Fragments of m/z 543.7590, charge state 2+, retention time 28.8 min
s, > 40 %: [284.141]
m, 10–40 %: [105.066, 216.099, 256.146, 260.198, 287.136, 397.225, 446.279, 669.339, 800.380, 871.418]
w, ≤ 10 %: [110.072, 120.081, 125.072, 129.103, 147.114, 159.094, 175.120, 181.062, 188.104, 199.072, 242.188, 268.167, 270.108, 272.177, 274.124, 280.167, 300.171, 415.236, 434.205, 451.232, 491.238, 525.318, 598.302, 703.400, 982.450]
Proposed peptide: SQAMAFFER
ID confidence: 99%
Alternatives: nothing close
Mods: none
Elemental formula: C48H71N13O14S
Calculated mass: 1085.4964 Da
Mass error: +6.5 ppm
Cleavages seen: 6 of 8
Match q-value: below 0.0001
From protein: Tyrosine--tRNA ligase (tyrS, A0A4P6HU74)
Residues: 103-111
Observed mass: 1085.503 Da
Order taken from the database: S1-Q2, F7-E8
Ion assignments: immonium F 120.081, y1 175.120, a2 188.104, b2-NH3 199.072, b2 216.099, b3-NH3 270.108, internal AMA 274.124, b3 287.136, y3-NH3 434.205, y3 451.232, y8-H2O^2 491.238, y4 598.302, y5 669.339, y6 800.380, y7 871.418, y8-NH3 982.450

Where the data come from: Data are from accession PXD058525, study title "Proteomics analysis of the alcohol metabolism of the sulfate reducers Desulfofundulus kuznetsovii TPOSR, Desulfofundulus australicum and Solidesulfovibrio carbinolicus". Experimental condition: material: cells; genotype: wild type; treatment: electron donor: methanol; dose: 20 mM; medium: sulfate basal medium with cobalt and vitamin B12; time: mid-exponential phase. Protease: trypsin. Spectra were recorded on Orbitrap Exploris 480 using HCD fragmentation.